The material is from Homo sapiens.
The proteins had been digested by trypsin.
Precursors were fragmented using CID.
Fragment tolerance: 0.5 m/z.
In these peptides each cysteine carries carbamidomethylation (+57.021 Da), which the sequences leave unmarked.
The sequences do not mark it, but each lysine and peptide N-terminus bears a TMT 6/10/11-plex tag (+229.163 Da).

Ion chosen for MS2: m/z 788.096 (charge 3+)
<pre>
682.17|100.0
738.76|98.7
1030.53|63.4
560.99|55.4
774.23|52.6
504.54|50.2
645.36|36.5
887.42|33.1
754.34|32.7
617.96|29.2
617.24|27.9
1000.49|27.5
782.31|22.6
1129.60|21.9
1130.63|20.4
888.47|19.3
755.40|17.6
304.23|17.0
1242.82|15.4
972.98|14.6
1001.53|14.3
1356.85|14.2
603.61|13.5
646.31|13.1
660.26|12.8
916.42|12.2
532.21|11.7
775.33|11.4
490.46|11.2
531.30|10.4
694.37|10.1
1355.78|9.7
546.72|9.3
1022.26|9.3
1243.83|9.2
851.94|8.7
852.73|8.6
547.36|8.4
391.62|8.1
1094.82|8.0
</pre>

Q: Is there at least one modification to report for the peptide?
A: No, none.

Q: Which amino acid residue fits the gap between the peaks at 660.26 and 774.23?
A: The separation is 113.97, consistent with asparagine (N) at residue mass 114.04.

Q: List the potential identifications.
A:
#1 INGMHPQLLELLNQLDER (high, 99%)

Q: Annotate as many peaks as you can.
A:
m/z 304.23: y2
m/z 391.62: b5²⁺
m/z 504.54: b7²⁺
m/z 532.21: y4
m/z 560.99: b8²⁺
m/z 645.36: b4
m/z 646.31: b4 isotope
m/z 660.26: y5
m/z 682.17: b10²⁺
m/z 738.76: b11²⁺
m/z 774.23: y6
m/z 775.33: y6 isotope
m/z 851.94: b13²⁺
m/z 887.42: y7
m/z 888.47: y7 isotope
m/z 972.98: b15²⁺
m/z 1000.49: y8
m/z 1001.53: y8 isotope
m/z 1030.53: b16²⁺
m/z 1094.82: b17²⁺
m/z 1129.60: y9
m/z 1242.82: y10
m/z 1243.83: y10 isotope
m/z 1355.78: y11

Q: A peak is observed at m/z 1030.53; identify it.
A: What appears at m/z 1030.53 is b16²⁺, namely the first 16 residues (INGMHPQLLELLNQLD), charge 2+.